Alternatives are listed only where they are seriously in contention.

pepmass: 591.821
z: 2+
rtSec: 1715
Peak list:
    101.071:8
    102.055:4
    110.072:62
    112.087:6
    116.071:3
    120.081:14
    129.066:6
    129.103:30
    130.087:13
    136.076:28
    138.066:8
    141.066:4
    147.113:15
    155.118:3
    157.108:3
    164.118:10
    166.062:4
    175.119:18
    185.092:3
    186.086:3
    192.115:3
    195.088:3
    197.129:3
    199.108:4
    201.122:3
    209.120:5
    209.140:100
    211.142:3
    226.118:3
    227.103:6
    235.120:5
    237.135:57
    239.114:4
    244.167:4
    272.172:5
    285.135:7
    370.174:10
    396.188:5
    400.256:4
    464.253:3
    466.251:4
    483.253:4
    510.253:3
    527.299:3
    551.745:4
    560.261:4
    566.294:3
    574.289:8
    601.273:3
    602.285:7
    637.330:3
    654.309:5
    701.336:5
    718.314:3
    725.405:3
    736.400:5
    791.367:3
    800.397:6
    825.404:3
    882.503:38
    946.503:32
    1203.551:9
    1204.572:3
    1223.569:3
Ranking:
* HVPSGQIM(ox)AVK: probable
Modifications: oxidation on M8; Share of listed intensity explained: 61%; Bond coverage: 3 of 10; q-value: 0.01; Source protein: Dual specificity mitogen-activated protein kinase kinase 6 (MAP2K6, P52564); Species: Homo sapiens; Neutral mass: 1181.627 Da; Stretches of unproven order: H1-V2, P3-I7, M8-V10
Matched peaks:
| m/z | ion |
|---|---|
| 147.11 | y1 +K |
| 464.25 | y4 +M(ox)AV |
| 946.50 | y9 |
| 237.14 | b2 +HV |
| 129.10 | y1-H2O |
| 130.09 | y1-NH3 |
| 400.26 | y4-CH4SO |
| 882.50 | y9-CH4SO |
| 510.25 | b10-NH3^2 |
| 209.14 | a2 |
| 185.09 | int(PS) |
| 186.09 | int(GQ) |
| 197.13 | int(VP) |
| 370.17 | int(PSGQ) |
| 483.25 | int(PSGQI) |
| 101.07 | Q immonium |
| 110.07 | H immonium |

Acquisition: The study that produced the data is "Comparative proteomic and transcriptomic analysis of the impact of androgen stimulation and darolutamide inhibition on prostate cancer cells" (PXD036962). Sample species: Homo sapiens. The sample: strain: VCaP; material: prostate cancer cell line. Digestion: trypsin. Data were collected with HCD fragmentation on Q Exactive Plus.